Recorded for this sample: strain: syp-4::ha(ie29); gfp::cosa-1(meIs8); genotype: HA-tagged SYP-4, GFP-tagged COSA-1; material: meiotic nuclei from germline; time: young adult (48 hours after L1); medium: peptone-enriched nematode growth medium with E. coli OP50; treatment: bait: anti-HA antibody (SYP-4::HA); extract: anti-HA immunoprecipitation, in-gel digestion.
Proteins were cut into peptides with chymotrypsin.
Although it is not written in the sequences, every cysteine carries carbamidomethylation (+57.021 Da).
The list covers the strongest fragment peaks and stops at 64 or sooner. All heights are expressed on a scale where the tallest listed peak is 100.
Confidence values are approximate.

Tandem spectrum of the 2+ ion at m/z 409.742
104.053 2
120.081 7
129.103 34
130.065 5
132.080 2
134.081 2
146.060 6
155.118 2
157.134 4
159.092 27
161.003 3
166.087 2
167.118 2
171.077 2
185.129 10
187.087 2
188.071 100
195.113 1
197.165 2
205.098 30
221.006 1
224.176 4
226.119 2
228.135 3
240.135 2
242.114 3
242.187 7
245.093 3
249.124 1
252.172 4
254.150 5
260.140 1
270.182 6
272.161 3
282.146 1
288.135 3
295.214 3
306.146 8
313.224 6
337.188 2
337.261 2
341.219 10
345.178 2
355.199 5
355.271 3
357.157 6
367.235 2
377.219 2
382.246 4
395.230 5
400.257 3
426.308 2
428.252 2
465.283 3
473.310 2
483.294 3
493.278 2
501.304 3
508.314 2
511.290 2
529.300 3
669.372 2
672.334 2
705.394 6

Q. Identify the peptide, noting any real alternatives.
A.
1) IKLASTW (high, 99%)

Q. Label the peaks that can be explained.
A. 205.098 is y1+ | 306.146 is y2+ | 705.394 is y6+ | 242.187 is b2+ | 355.271 is b3+ | 426.308 is b4+ | 187.087 is y1-H2O+ | 288.135 is y2-H2O+ | 224.176 is b2-H2O+ | 337.261 is b3-H2O+ | 254.150 is internal LAS-H2O | 272.161 is internal LAS | 313.224 is internal KLA | 400.257 is internal KLAS | 159.092 is immonium W